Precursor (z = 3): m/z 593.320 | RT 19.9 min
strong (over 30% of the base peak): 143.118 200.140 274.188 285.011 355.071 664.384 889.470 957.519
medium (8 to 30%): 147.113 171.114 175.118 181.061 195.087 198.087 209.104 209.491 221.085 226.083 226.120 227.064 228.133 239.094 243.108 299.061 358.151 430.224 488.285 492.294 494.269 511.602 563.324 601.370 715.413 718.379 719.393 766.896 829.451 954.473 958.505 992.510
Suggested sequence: GIIAHATPQC[Carbamidomethyl]QINQVK, firm, 99%
Species: Homo sapiens; Stretches of unproven order: G1-I2, I3-H5, P8-Q9, C10-Q11, N13-Q14
Annotation:
143.118 → a2
664.384 → b7
889.470 → y7
488.285 → y4
147.113 → y1
601.370 → y5
766.896 → b14++
171.114 → b2
563.324 → b6
492.294 → b5

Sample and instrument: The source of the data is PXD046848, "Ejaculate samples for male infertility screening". The sample was taken from Homo sapiens. Sample details: material: whole ejaculate; clinical group: healthy normozoospermic fertile. Proteolysis was carried out with trypsin. The mass spectrometer was Q Exactive HF.